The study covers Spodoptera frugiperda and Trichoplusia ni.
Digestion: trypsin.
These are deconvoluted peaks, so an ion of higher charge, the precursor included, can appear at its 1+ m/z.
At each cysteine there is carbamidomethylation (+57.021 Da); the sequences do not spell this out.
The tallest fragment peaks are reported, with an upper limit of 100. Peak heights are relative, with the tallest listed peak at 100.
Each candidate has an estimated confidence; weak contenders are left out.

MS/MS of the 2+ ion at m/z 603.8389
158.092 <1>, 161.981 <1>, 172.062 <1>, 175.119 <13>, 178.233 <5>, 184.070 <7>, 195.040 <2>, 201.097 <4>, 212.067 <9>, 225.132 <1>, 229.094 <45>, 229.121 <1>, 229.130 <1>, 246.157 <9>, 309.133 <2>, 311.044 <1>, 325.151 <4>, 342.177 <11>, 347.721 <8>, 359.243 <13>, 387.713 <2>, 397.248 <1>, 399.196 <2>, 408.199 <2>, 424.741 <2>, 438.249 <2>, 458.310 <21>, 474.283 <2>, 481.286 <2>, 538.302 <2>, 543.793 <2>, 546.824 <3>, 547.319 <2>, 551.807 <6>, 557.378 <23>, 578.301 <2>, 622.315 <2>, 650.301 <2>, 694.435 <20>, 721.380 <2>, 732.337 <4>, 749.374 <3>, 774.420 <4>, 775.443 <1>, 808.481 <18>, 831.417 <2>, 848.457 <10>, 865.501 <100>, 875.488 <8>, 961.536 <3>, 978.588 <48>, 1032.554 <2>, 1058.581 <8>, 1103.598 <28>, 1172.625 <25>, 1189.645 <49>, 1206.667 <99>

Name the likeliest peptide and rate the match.
NNLGNHVVIAR, 99%

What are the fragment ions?
y1+ (175.119), y2+ (246.157), y3+ (359.243), y4+ (458.310), y5+ (557.378), y6+ (694.435), y6++ (347.721), y7+ (808.481), y8+ (865.501), y9+ (978.588), y10++ (546.824), b2+ (229.094), b3+ (342.177), b4+ (399.196), b6+ (650.301), b7+ (749.374), b10+ (1032.554), y1-NH3+ (158.092), y2-NH3+ (229.130), y8-NH3++ (424.741), y9-NH3++ (481.286), y10-NH3++ (538.302), b2-NH3+ (212.067), b3-NH3+ (325.151), b7-NH3+ (732.337), b8-NH3+ (831.417), a2+ (201.097), a7+ (721.380), p+ (1206.667), internal-GNH (309.133), internal-GNHV (408.199)

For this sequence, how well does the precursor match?
Expected m/z 603.8387; deviation +0.3 ppm.

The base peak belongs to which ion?
m/z 865.501 represents y8+, namely the last 8 residues (GNHVVIAR), charge 1+.